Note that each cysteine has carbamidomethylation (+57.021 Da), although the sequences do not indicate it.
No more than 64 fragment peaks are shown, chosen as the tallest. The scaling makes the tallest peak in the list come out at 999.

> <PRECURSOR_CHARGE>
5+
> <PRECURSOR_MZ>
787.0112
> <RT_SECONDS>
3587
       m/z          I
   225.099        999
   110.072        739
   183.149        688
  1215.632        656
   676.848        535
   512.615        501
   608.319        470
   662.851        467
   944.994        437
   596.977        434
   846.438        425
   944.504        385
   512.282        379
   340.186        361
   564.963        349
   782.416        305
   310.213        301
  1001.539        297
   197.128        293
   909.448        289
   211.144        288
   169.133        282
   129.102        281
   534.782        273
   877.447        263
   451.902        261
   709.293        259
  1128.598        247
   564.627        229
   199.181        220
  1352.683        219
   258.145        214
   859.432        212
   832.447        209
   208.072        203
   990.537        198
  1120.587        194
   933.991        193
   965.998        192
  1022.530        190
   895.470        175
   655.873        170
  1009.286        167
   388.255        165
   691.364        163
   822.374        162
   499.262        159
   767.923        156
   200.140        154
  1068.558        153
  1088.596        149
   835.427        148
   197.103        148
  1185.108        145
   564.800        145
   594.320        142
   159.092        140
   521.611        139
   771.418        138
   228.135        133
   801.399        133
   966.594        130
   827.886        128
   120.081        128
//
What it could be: {"SHFDGIRALAFHPIEPVLITASEDHTLKM(+15.99)WNLQK": "probable, 90%"}
Mods: oxidation on M29 | Formula: C179H276N48O50S | Theoretical neutral mass: 3930.0251 Da | Cleavages seen: 12 of 33 | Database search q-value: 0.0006 | Protein: Striatin (STRN, O43815) | Organism: Homo sapiens | Neutral mass: 3930.020 Da | Order taken from the database: S1-H2, F3-L9, P13-I14, T20-N31, L32-K34
Fragment ions: y3 +LQK (388.255), y15++ (909.448), y16++ +I (965.998), y17++ +L (1022.530), y19++ +PV (1120.587), y20++ +E (1185.108), b2 +SH (225.099), b9++ (499.262), b10 +A (1068.558), b10++ (534.782), b11 +F (1215.632), b11++ (608.319), b12 +H (1352.683), b12++ (676.848), b14+++ +PI (521.611), b15++ +E (846.438), b15+++ (564.627), b16+++ +P (596.977), b17++ +V (944.504), y1-H2O (129.102), y2-NH3 (258.145), y6-CH4SO (771.418), y15-CH4SO++ (877.447), y16-CH4SO++ (933.991), y17-CH4SO++ (990.537), y19-CH4SO++ (1088.596), a2 (197.103), int PV-CO (169.133), int PI-CO (183.149), int PV (197.128), int NL-CO (200.140), int PI (211.144), int NL (228.135), int PVL (310.213), int PIE (340.186), imm(H) (110.072), imm(F) (120.081), imm(W) (159.092), b15+++ iso1 (564.963)

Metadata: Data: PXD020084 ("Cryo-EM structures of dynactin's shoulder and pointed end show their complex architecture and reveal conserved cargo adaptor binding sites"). The sample was taken from Homo sapiens. Sample conditions: run type: fraction series; material: purified dynactin complex from brain; treatment: BS3 crosslinking; dose: 1.5 mM BS3; time: 2 hours crosslinking at 4 °C; extract: strong cation exchange crosslink enrichment; fraction: SCX fractions 24-27. For digestion, trypsin was used. MS used: Orbitrap Fusion Lumos.